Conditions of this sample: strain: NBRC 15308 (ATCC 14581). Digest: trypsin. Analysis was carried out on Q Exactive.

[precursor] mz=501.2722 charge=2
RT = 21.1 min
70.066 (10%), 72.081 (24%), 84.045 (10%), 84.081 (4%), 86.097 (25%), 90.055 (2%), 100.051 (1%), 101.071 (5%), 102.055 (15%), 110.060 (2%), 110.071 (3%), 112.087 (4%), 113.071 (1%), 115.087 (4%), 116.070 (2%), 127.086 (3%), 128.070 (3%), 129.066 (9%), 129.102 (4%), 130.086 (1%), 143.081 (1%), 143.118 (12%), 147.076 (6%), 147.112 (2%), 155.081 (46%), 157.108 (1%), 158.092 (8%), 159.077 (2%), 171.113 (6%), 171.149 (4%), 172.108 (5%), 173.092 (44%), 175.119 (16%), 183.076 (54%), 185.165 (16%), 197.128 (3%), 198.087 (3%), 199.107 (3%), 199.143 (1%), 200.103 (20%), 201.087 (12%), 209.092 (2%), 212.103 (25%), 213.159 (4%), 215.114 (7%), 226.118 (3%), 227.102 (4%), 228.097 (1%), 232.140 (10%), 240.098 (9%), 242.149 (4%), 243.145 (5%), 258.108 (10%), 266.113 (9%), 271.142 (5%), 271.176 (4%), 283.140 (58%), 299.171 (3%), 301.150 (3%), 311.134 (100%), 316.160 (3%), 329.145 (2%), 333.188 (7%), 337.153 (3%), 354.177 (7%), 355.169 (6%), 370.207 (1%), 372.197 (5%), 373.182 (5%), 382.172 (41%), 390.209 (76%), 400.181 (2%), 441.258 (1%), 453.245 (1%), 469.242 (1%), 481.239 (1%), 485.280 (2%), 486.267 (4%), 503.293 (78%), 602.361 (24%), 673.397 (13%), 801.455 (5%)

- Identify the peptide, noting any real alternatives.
  EAGAAVIGTGR (0.99)

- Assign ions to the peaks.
  b4-18 = 311.134, y5 = 503.293, y4 = 390.209, b2-18 = 183.076, a2 = 173.092, b5-18 = 382.172, Imm-L/I = 86.097, Imm-V = 72.081, y6 = 602.361, int(AGA) = 200.103, int(VI-28) = 185.165, y1 = 175.119, a1 = 102.055, y7 = 673.397, int(AV-28) = 143.118, b2 = 201.087, Imm-E-18 = 84.045, y2 = 232.140, b3 = 258.108, b3-18 = 240.098, int(AG) = 129.066, y1-17 = 158.092, y3 = 333.188, y2-17 = 215.114, int(AV) = 171.113, y4-17 = 373.182, int(AGAA) = 271.142, int(AG-28) = 101.071, y5-18(2+) = 243.145, y4-18 = 372.197, y9 = 801.455, int(AAV) = 242.149, int(AA-28) = 115.087, int(VI) = 213.159, Imm-R-17 = 112.087, y5-17 = 486.267, int(GAAV) = 299.171, a4 = 301.150, y3-17 = 316.160, b4 = 329.145, int(GT) = 159.077, y5-18 = 485.280, b5 = 400.181, int(AA) = 143.081, y1-18 = 157.108, b6-18 = 481.239